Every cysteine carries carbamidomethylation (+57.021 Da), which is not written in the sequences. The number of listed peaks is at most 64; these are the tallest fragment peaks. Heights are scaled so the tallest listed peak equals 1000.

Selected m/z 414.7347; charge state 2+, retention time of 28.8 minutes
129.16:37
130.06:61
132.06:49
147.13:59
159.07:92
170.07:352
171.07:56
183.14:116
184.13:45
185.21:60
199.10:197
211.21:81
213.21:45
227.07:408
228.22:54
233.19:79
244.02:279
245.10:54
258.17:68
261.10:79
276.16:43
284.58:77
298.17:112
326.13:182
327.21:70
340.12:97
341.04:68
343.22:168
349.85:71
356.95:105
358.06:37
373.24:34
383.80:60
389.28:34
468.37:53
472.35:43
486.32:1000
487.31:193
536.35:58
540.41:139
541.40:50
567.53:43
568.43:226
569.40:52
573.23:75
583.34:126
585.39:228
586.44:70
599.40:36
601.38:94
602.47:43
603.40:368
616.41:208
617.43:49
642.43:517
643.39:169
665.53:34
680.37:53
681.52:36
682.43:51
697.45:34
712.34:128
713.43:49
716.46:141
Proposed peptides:
#1 WGVPIEK (confidence 0.90)
#2 M(ox)LQPVPK (confidence 0.05)
Error: +0.9 ppm; Share of listed intensity explained: 44%; Cleavages seen: 6 of 6; Measured neutral mass: 827.455 Da; Stretches of unproven order: none
Matched peaks (best match): y1-H2O = 129.16 | y1 = 147.13 | b2 or y4(2+) = 244.02 | y2-H2O = 258.17 | y2 = 276.16 | b3-NH3 = 326.13 | b3 = 343.22 | y3 = 389.28 | y4-H2O = 468.37 | y4 = 486.32 | y4 M+1 = 487.31 | y5-NH3 = 568.43 | y5-NH3 M+1 = 569.40 | y5 = 585.39 | y5 M+1 = 586.44 | y6 = 642.43 | y6 M+1 = 643.39 | b6 = 682.43

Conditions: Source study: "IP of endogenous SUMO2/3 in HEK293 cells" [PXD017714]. Species sampled: Homo sapiens. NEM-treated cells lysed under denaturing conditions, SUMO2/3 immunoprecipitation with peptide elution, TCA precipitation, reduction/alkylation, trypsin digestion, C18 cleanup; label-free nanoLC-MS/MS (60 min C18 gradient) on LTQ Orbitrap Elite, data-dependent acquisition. Digestion was done with trypsin. Instrument = LTQ Orbitrap Elite; fragmentation = CID. Expect fragment mass errors of up to 0.5 m/z.